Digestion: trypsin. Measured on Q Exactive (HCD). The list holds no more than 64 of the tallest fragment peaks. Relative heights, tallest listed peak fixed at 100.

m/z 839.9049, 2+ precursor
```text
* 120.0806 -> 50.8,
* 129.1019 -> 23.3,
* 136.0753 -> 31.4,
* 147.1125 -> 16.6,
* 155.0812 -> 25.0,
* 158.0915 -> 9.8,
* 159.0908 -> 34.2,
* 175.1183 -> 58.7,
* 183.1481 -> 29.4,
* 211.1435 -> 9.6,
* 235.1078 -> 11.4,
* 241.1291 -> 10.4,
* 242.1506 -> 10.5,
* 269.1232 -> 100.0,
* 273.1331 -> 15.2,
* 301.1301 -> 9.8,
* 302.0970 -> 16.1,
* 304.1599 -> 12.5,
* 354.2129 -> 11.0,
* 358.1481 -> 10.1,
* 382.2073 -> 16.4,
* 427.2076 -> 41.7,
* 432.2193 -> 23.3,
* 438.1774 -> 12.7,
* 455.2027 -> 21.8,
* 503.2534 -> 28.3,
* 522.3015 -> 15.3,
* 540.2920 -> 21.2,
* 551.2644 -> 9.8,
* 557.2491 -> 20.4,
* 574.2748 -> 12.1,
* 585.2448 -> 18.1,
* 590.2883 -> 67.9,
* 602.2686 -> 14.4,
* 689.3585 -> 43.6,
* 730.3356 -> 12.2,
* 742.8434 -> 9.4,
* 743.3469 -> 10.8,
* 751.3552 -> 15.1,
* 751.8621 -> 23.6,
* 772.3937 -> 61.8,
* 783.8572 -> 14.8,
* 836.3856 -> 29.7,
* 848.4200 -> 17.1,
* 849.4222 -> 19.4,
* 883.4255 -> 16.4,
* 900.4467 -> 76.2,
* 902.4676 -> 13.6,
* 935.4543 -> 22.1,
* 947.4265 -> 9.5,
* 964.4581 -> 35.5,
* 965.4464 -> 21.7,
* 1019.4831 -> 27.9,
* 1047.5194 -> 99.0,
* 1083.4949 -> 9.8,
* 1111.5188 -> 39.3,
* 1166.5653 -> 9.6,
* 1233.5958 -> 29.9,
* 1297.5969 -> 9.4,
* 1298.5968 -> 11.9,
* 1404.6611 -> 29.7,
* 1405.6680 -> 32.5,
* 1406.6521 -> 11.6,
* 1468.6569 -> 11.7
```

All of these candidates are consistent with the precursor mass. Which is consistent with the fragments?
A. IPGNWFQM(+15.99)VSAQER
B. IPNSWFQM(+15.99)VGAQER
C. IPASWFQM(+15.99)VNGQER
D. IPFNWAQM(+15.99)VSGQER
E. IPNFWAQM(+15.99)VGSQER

A = IPGNWFQM(+15.99)VSAQER.

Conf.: 99%
Annotated peaks: 269.1232 is int PGN | 1047.5194 is y9-CH4SO | 900.4467 is y8-CH4SO | 590.2883 is y5 | 772.3937 is y7-CH4SO | 175.1183 is y1 | 120.0806 is Imm-F | 689.3585 is y6 | 1111.5188 is y9 | 964.4581 is y8 | 159.0908 is Imm-W | 1405.6680 is y12-CH4SO iso1 | 1233.5958 is y10-CH4SO | 836.3856 is y7 | 1404.6611 is y12-CH4SO | 183.1481 is a2 | 503.2534 is y4 | 432.2193 is y3 | 455.2027 is int PGNW | 382.2073 is b4 | 602.2686 is int PGNWF | 304.1599 is y2 | 1298.5968 is y10 iso1 | 1468.6569 is y12 | 354.2129 is a4 | 358.1481 is int GNW | 158.0915 is y1-NH3 | 551.2644 is b5-NH3 | 211.1435 is b2 | 947.4265 is y8-NH3 | 1297.5969 is y10